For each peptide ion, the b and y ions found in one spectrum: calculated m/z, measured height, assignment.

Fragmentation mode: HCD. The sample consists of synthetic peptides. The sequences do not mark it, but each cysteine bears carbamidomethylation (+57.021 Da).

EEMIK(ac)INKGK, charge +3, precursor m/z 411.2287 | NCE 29
365.235 | 1000 [y6(2+)]
421.777 | 630 [y7(2+)]
559.356 | 500 [y5]
729.462 | 490 [y6]
487.297 | 360 [y8(2+)]
446.272 | 340 [y4]
204.134 | 140 [y2]
332.229 | 120 [y3]
147.113 | 110 [y1]
842.546 | 90 [y7]
280.182 | 80 [y5(2+)]
551.818 | 30 [y9(2+)]
223.640 | 20 [y4(2+)]
259.092 | 20 [b2]

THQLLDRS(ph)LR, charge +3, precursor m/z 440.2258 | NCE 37
239.114 | 1000 [b2]
175.119 | 740 [y1]
288.203 | 400 [y2]
367.172 | 240 [b3]
480.257 | 70 [b4]
363.668 | 20 [y5(2+)]

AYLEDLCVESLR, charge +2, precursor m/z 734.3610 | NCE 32
1120.530 | 1000 [y9]
235.108 | 900 [b2]
991.488 | 880 [y8]
763.377 | 870 [y6]
1233.614 | 660 [y10]
876.461 | 640 [y7]
504.278 | 450 [y4]
603.346 | 450 [y5]
175.119 | 320 [y1]
375.235 | 290 [y3]
288.203 | 210 [y2]
348.192 | 200 [b3]
592.261 | 100 [b5]
477.234 | 40 [b4]
382.192 | 20 [y6(2+)]
438.734 | 20 [y7(2+)]
705.345 | 20 [b6]
865.376 | 10 [b7]

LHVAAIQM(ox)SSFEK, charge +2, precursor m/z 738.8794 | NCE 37
251.150 | 1000 [b2]
350.219 | 290 [b3]
510.256 | 90 [y4]
597.288 | 90 [y5]
1127.540 | 80 [y10]
147.113 | 70 [y1]
492.293 | 70 [b5]
276.155 | 50 [y2]
421.256 | 50 [b4]
423.224 | 40 [y3]
985.466 | 40 [y8]
1056.503 | 40 [y9]
1226.609 | 40 [y11]
605.377 | 20 [b6]
744.323 | 20 [y6]
872.382 | 20 [y7]

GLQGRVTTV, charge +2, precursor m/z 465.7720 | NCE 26
760.431 | 1000 [y7]
632.373 | 910 [y6]
712.410 | 330 [b7]
219.134 | 320 [y2]
380.719 | 310 [y7(2+)]
171.113 | 300 [b2]
813.458 | 210 [b8]
118.086 | 180 [y1]
611.362 | 120 [b6]
299.171 | 90 [b3]
512.294 | 60 [b5]
437.261 | 40 [y8(2+)]
320.182 | 30 [y3]
356.709 | 30 [b7(2+)]
407.233 | 30 [b8(2+)]
575.351 | 30 [y5]

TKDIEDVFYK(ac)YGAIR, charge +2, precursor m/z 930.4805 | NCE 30
1059.562 | 1000 [y8]
1402.700 | 650 [y11]
345.177 | 610 [b3]
1273.658 | 610 [y10]
912.494 | 590 [y7]
230.150 | 520 [b2]
1630.811 | 500 [y13]
1158.631 | 440 [y9]
579.325 | 350 [y5]
749.430 | 340 [y6]
702.330 | 240 [b6]
1515.784 | 240 [y12]
416.262 | 210 [y4]
458.261 | 210 [b4]
801.399 | 210 [b7]
587.304 | 190 [b5]
175.119 | 180 [y1]
879.957 | 80 [y14(2+)]
948.467 | 70 [b8]
288.203 | 60 [y2]
359.240 | 40 [y3]
1111.531 | 30 [b9]
1281.636 | 30 [b10]